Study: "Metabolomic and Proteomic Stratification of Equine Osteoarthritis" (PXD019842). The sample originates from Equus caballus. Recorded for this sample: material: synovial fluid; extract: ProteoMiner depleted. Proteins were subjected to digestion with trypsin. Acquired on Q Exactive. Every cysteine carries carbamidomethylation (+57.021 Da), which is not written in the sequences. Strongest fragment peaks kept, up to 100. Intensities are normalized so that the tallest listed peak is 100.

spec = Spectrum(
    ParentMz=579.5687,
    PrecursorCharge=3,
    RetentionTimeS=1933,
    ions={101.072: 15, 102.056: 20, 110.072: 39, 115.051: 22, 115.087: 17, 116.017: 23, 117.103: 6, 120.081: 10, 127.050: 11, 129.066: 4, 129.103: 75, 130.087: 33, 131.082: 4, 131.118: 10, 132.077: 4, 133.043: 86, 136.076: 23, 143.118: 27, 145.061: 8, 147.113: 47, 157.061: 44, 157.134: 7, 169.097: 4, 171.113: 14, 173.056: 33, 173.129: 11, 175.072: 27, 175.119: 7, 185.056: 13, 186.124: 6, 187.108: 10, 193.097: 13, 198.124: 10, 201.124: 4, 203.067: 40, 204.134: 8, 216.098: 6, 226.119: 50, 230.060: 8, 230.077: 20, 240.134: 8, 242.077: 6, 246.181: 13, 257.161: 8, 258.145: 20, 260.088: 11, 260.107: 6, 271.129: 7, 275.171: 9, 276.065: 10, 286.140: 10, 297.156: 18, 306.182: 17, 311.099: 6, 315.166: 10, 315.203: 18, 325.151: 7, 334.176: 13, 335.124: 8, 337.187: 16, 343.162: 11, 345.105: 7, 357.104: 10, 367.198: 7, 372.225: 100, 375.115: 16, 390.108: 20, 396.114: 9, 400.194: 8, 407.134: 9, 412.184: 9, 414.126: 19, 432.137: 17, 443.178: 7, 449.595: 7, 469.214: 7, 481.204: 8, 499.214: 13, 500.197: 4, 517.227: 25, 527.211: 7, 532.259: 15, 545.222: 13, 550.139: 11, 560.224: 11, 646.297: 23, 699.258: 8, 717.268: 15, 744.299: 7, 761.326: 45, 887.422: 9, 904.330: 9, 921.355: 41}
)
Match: SDGDGIGDVCDNCPQK
Match confidence: 99%
Modifications: only the fixed ones | Elemental formula: C66H105N21O30S2 | Monoisotopic mass: 1735.6778 Da | Precursor mass error: +3.7 ppm | Intensity explained: 53% | Bonds covered: 13 of 15 | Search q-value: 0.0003 | Peptide ends: one end was not made by the enzyme | Order taken from the database: S1-D2, G7-D8
Labelled peaks: y1 +K at 147.113, y2 +Q at 275.171, y3 +P at 372.225, y4 +C at 532.259, y5 +N at 646.297, y6 +D at 761.326, y7 +C at 921.355, b2 +SD at 203.067, b3 +G at 260.088, b4 +D at 375.115, b5 +G at 432.137, b6 +I at 545.222, b8 +GD at 717.268, y1-H2O at 129.103, y1-NH3 at 130.087, y2-H2O at 257.161, y2-NH3 at 258.145, y6-NH3 at 744.299, y7-NH3 at 904.330, b2-H2O at 185.056, b3-H2O at 242.077, b4-H2O at 357.104, b5-H2O at 414.126, b6-H2O at 527.211, b8-H2O at 699.258, a2 at 175.072, a6 at 517.227, int(GDG) at 230.077, int(DGI) at 286.140, int(GDGI) at 343.162, int(DGDG) at 345.105, int(CDN) at 390.108, int(CDNC) at 550.139, imm. Q at 101.072, imm. C(cam) at 133.043